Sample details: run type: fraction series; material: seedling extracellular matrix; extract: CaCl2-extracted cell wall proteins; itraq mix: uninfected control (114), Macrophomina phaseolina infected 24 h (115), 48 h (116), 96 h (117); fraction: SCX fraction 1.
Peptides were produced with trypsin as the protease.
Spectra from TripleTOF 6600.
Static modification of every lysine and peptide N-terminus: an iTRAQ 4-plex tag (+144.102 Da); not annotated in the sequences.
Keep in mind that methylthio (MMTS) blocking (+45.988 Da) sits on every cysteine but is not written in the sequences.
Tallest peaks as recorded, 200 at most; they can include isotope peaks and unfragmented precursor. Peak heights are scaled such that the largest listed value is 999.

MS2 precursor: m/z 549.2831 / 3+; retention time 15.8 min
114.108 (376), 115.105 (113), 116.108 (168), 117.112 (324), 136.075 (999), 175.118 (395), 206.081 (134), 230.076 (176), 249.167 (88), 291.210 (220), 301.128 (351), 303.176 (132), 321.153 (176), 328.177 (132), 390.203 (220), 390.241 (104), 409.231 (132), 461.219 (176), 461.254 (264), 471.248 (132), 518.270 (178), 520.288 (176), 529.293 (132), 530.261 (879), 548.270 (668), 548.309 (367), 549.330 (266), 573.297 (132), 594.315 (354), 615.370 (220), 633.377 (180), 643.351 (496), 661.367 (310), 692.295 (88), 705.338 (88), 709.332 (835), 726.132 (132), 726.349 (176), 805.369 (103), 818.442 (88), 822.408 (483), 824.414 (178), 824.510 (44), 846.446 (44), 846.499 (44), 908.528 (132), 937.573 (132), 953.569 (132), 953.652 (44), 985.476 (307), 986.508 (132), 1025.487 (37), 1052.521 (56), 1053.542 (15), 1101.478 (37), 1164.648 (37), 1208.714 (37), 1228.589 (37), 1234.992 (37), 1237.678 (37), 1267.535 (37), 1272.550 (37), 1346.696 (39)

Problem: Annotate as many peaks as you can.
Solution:
175.118,y1 +R
709.332,y6
822.408,y7 +L
985.476,y8 +Y
303.176,b2 +GT
390.203,b3 +S
461.254,b4 +A
661.367,b6 +SI
824.414,b7 +Y
1052.521,b9 +LD
321.153,y2-NH3
692.295,y6-NH3
805.369,y7-NH3
530.261,b5-H2O
643.351,b6-H2O
230.076,internal-DN
136.075,imm(Y)
114.108,tag reporter
115.105,tag reporter
116.108,tag reporter
117.112,tag reporter

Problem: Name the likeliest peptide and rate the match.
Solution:
* GTSASIYLDNAAYR (firm, 99%)

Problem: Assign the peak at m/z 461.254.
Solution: At m/z 461.254: b4, corresponding to the first 4 residues (GTSA), charge 1+.

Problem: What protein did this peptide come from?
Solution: Nucleoside phosphorylase domain-containing protein (COLO4_18669, A0A1R3J8A9), residues 113 to 126.

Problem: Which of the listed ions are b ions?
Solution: b2, b3, b4, b6, b7 and b9.

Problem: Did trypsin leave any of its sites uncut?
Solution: Missed cleavages: none.